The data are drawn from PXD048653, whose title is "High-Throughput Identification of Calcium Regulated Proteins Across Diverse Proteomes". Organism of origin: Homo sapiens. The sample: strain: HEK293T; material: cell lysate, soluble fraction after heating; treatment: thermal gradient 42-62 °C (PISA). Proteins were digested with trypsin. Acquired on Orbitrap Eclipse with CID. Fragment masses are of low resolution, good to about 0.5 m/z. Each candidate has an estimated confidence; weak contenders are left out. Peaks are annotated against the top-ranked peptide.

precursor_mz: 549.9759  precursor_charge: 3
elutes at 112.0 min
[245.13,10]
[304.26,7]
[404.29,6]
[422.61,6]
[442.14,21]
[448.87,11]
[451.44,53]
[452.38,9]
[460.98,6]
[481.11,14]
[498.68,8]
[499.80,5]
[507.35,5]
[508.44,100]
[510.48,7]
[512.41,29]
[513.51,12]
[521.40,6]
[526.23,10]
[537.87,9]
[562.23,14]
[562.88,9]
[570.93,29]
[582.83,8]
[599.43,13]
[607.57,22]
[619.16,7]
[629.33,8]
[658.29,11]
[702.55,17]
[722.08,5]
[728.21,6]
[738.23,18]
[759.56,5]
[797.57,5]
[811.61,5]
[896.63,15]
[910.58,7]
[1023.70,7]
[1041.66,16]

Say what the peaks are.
{"451.44": "y1", "508.44": "y2", "607.57": "y3", "304.26": "y3^2", "404.29": "y5^2", "460.98": "y6^2", "510.48": "y7^2", "245.13": "b2", "629.33": "b6", "1041.66": "b10", "521.40": "b10^2", "570.93": "b11^2", "599.43": "b12^2", "910.58": "b9-18", "512.41": "b10-18^2", "702.55": "y11^2 or y4-18", "452.38": "y1 isotope"}

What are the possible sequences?
DEPTGEVLSLVGK(+304.21)
Certainty: almost certain, 99%
Other candidates: none close

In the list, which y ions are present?
y1, y2, y3, y5, y6 and y7.

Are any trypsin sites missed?
None were missed.

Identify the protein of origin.
U5 small nuclear ribonucleoprotein 200 kDa helicase (SNRNP200, O75643), residues 34 to 46.